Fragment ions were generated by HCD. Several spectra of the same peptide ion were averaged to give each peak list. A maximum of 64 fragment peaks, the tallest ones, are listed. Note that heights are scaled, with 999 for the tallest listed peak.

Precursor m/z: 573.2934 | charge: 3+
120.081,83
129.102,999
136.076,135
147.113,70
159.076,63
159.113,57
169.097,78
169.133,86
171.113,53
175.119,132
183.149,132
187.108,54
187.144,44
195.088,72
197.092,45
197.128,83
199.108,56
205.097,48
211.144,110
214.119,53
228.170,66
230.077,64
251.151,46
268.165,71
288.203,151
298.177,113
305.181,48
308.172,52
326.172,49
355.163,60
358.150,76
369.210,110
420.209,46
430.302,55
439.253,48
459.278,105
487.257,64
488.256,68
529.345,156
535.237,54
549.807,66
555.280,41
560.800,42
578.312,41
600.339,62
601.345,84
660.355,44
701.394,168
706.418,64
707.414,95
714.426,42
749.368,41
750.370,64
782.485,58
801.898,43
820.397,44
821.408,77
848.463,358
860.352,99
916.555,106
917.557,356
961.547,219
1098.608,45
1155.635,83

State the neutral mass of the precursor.
M = (m/z − 1.00728) × 3 = 1716.858 Da.

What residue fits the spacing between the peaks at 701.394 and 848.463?
The peaks are 147.069 apart, matching phenylalanine (F) with residue mass 147.068.

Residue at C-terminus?
R = arginine.

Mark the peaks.
175.12 is y1, 288.20 is y2, 529.35 is y4, 701.39 is y6, 848.46 is y7, 961.55 is y8, 1098.61 is y9, 549.81 is y9^2, 1155.64 is y10, 578.31 is y10^2, 214.12 is b2, 197.09 is b2-NH3, 308.17 is internal-GHL, 358.15 is internal-YGH, 120.08 is F immonium, 136.08 is Y immonium

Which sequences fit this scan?
VNDAYGHLFGDQLLR, confident

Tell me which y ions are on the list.
y1, y2, y4, y6, y7, y8, y9 and y10.